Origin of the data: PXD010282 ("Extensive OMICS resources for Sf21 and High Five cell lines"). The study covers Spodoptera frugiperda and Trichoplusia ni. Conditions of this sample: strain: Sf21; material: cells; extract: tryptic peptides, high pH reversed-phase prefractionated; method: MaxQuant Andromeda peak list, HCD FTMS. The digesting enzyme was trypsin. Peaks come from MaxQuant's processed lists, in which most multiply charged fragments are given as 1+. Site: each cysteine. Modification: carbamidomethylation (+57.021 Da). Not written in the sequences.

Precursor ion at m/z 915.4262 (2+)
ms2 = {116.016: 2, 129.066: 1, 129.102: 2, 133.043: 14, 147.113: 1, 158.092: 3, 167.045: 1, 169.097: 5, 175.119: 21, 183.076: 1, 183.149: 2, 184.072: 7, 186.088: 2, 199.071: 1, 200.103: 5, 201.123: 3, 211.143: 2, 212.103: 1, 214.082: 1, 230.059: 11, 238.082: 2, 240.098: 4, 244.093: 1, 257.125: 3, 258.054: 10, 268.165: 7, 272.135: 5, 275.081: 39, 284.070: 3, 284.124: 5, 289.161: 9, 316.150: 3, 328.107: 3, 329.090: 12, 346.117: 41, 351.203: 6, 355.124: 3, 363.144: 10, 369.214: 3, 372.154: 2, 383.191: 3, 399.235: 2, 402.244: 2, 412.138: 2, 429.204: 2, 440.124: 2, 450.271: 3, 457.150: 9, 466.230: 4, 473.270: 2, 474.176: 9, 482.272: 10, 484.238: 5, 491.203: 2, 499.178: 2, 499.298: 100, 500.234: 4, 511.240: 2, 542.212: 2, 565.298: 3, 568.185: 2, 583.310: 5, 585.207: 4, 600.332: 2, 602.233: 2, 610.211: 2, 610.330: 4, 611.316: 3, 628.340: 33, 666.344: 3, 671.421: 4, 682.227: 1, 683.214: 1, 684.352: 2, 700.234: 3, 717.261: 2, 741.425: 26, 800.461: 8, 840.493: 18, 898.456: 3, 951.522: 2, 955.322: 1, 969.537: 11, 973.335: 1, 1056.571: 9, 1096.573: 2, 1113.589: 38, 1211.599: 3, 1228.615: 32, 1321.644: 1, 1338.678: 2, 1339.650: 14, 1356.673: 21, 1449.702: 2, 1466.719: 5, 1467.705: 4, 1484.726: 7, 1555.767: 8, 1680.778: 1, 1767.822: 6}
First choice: CNAQQDGSEVIEPINR 99%
PTMs: only the fixed ones
Monoisotopic mass: 1828.8374 Da
Backbone bonds with an ion: 14 of 15
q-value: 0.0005
Organism: Spodoptera frugiperda
Stretches of unproven order: C1-N2
What each peak is:
499.298 → y4
346.117 → b3
275.081 → b2
1113.589 → y10
628.340 → y5
1228.615 → y11
741.425 → y6
1356.673 → y12
175.119 → y1
840.493 → y7
1339.650 → y12-NH3
133.043 → a1
329.090 → b3-NH3
969.537 → y8
258.054 → b2-NH3
482.272 → y4-NH3
474.176 → b4
457.150 → b4-NH3
289.161 → y2
1056.571 → y9
1555.767 → y14
1484.726 → y13
272.135 → y2-NH3
200.103 → int. AQ
1466.719 → y13-H2O
585.207 → b5-NH3
1467.705 → y13-NH3
610.330 → y5-H2O
158.092 → y1-NH3
316.150 → int. SEV
611.316 → y5-NH3
328.107 → b3-H2O
700.234 → b6-NH3
1211.599 → y11-NH3
257.125 → int. QQ
602.233 → b5
717.261 → b6
402.244 → y3
372.154 → int. QQD
951.522 → y8-H2O
183.149 → int. PI-CO
186.088 → int. NA
211.143 → int. PI
973.335 → b9-NH3
244.093 → int. QD